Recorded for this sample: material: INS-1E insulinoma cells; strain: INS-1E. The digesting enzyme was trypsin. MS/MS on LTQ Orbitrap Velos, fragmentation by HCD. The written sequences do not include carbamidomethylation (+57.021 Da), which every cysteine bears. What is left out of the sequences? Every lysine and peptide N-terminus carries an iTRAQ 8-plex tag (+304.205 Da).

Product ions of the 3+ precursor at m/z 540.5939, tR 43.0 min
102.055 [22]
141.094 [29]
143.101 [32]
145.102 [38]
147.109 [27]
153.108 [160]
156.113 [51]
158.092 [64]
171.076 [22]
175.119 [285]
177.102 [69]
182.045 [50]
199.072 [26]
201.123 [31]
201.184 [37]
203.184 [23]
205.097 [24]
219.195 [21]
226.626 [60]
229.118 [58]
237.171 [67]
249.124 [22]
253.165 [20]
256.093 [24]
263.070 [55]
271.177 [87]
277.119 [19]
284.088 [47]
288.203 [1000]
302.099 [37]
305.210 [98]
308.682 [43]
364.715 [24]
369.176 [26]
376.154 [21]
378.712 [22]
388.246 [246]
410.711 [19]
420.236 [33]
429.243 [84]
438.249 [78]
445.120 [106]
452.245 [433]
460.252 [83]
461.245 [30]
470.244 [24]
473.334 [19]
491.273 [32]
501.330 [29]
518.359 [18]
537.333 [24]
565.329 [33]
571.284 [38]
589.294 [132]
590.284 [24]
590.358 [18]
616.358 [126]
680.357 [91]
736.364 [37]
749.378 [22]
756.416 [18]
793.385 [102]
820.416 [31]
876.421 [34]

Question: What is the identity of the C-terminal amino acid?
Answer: Arginine (R).

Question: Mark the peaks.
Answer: y1 175.119 | y2 288.203 | y4 460.252 | y5 589.294 | y6 736.364 | y7 793.385 | b1 452.245 | b2 565.329 | b3 680.357 | y1-17 158.092 | y2-17 271.177 | y5-18 571.284 | y8-64 876.421 | b2-64 501.330 | b3-64 616.358 | b5-64 820.416 | a2 537.333 | int. GF-28 177.102 | int. ID-28 201.123 | int. GF 205.097 | int. ID 229.118 | int. FE-28 249.124 | int. DM[Oxidation] 263.070 | int. FE 277.119 | int. EGD-18 284.088 | int. EGD 302.099 | int. IDM[Oxidation] 376.154 | imm(E) 102.055 | tag ion 305.210

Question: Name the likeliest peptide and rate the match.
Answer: M[Oxidation]IDM[Oxidation]GFEGDIR [99%]

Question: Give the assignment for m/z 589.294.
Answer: m/z 589.294 corresponds to y5, i.e. the last 5 residues (EGDIR), charge 1+.

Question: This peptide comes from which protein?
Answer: Probable ATP-dependent RNA helicase DDX41 (Ddx41, A6KAR2, Rattus norvegicus), residues 349 to 359 (other genes whose proteins hold it: 1).

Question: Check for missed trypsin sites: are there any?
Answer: No missed sites.

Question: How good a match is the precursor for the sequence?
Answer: The deviation from the calculated m/z of 540.5952 is -2.4 ppm.